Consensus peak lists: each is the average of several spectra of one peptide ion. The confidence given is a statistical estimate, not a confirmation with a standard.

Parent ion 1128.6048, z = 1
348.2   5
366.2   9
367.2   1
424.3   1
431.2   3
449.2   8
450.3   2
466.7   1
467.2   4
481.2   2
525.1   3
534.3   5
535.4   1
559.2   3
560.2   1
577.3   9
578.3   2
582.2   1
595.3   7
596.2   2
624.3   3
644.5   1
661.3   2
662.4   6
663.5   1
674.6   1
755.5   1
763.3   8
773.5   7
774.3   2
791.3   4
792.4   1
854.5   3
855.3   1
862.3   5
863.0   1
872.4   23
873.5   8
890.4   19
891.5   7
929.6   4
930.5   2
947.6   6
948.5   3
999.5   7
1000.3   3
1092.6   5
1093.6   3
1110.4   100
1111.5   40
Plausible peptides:
#1 EHVTKPVVGY [99%]
Mods: none | Calculated mass: 1127.5975 Da | Share of listed intensity explained: 56% | Bonds covered: 5 of 9 | Protein match: Succinate--CoA ligase [ADP-forming] subunit alpha (sucD, P0AGE9) | Residues: 224-233 | Taxon: Escherichia coli | Stretches of unproven order: H2-V3, P6-V8, G9-Y10
Peak identities: 366.2 = b3, 367.2 = b3 M+1, 534.3 = y5, 535.4 = y5 M+1, 577.3 = b5-H2O, 662.4 = y6, 663.5 = y6 M+1, 872.4 = b8-H2O, 873.5 = b8-H2O M+1, 890.4 = b8, 891.5 = b8 M+1, 999.5 = y9, 1110.4 = p-H2O

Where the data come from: The sample originates from Escherichia coli. Fragment ions were generated by CID. MS2 resolution: low (0.5 m/z tolerance).